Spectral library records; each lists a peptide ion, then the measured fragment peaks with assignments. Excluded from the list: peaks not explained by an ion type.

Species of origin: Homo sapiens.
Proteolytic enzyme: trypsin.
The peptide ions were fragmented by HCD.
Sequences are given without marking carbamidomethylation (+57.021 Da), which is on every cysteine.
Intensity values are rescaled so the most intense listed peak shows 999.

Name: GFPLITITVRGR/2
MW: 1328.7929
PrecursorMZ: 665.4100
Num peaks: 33
120.0813 63 immonium F
175.1196 58 y1+
177.1028 94 a2+
183.1501 113 int. PL-CO
197.1293 29 int. IT-H2O
205.0977 35 b2+
211.1450 164 int. PL
215.1397 80 int. IT
232.1418 47 y2+
302.1514 171 b3+
324.2294 70 int. PLI
387.2414 49 a4+
401.7493 50 y7++
415.2369 80 b4+
425.2781 27 int. PLIT
458.2924 64 y8++
500.3236 44 a5+
528.3237 53 b5+
554.8481 126 y10-NH3++
563.3610 999 y10++
571.3346 56 y5-NH3+
588.3604 70 y5+
656.4026 94 p-H2O++
684.4172 54 y6-NH3+
701.4442 73 y6+
742.4542 34 b7+
785.4658 185 y7-NH3+
802.4930 254 y7+
898.5502 110 y8-NH3+
915.5784 128 y8+
1028.6611 51 y9+
1108.6923 36 y10-NH3+
1125.7067 41 y10+
P(correct): 0.90

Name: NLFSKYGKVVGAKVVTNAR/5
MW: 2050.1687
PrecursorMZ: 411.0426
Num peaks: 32
120.0816 924 immonium F
136.0763 203 immonium Y
158.0931 118 y1-NH3+
171.1500 305 int. VV-CO
175.1198 445 y1+
186.1245 131 int. GK
199.1452 106 int. VV
200.1403 517 a2+
216.1353 234 int. SK
228.1341 83 b2+
229.1305 80 y2-NH3+
246.1572 699 y2+
257.1634 85 int. GAK
343.1743 467 y3-NH3+
356.2305 310 int. VGAK
360.2006 598 y3+
394.2457 74 y7++
444.2223 184 b4-H2O+
448.2581 172 int. YGKV
458.2740 178 y9++
461.2486 755 y4+
477.2862 75 int. KYGK
507.8086 239 y10++
526.2702 87 int. FSKY
542.3079 75 y5-H2O+
543.2897 186 y5-NH3+
557.3478 82 y11++
560.3182 999 y5+
642.3614 105 y6-NH3+
659.3869 680 y6+
787.4833 79 y7+
915.5401 110 y9+
P(correct): 0.99